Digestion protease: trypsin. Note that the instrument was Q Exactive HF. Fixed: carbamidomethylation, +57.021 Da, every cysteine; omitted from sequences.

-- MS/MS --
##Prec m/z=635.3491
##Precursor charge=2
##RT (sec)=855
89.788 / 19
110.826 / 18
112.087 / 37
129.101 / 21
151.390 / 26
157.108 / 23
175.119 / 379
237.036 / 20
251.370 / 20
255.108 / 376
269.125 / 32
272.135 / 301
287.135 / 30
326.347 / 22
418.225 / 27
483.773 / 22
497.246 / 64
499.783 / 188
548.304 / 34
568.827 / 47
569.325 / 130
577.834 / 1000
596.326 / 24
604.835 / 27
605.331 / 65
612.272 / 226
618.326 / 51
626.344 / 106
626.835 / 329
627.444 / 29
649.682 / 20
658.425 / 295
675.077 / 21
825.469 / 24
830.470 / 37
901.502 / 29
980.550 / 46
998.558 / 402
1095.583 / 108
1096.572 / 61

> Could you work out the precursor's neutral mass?
1268.684 Da, calculated as (m/z − 1.00728) × 2.

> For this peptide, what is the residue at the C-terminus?
The residue is arginine (R).

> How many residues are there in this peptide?
Residue count: 11.

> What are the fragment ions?
y1 +R 175.119 | y5 658.425 | y7 +GD 830.470 | y8 +A 901.502 | y9 +P 998.558 | y9²⁺ 499.783 | y10²⁺ +R 577.834 | b2 +DR 272.135 | b5 +PAG 497.246 | b6 +D 612.272 | b9²⁺ +KLL 483.773 | b10 +E 1095.583 | y1-H2O 157.108 | y2-NH3 287.135 | y9-H2O 980.550 | y10-H2O²⁺ 568.827 | y10-NH3²⁺ 569.325 | b2-NH3 255.108 | b8-H2O²⁺ 418.225 | parent-H2O²⁺ 626.344 | parent-NH3²⁺ 626.835 | immonium R-NH3 112.087

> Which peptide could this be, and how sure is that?
DRPAGDKLLER (0.99)

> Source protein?
Nephrocystin 3-like N-terminal domain-containing protein (ASPBRDRAFT_211648, A0A1L9U3L0), residues 1212 to 1222.

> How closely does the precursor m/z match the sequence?
The mass error is 0.0 ppm, as the calculated m/z is 635.3491.

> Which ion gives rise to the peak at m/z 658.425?
Peak m/z 658.425 -> y5: the last 5 residues (KLLER), charge 1+.

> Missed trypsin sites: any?
Cleavage did not occur after K7; the total is 1.